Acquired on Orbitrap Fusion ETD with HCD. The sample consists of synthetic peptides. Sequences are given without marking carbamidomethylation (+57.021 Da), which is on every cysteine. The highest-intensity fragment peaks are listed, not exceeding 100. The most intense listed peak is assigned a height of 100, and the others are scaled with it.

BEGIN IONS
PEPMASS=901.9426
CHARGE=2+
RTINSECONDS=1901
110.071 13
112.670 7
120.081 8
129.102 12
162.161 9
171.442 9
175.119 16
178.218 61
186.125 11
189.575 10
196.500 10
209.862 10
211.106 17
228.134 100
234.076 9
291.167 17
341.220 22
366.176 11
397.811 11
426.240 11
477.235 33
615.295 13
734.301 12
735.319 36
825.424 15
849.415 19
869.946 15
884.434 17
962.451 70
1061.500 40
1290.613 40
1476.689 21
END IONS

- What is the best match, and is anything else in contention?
  LNVGETQVNLEEGESGK
Confidence: 99%
Alternatives: none in contention

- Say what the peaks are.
  129.10 y1-H2O
186.13 y2-H2O
211.11 b2-NH3
228.13 b2
291.17 y3
477.24 y5
735.32 y7
962.45 y9
1061.50 y10
1290.61 y12
1476.69 y14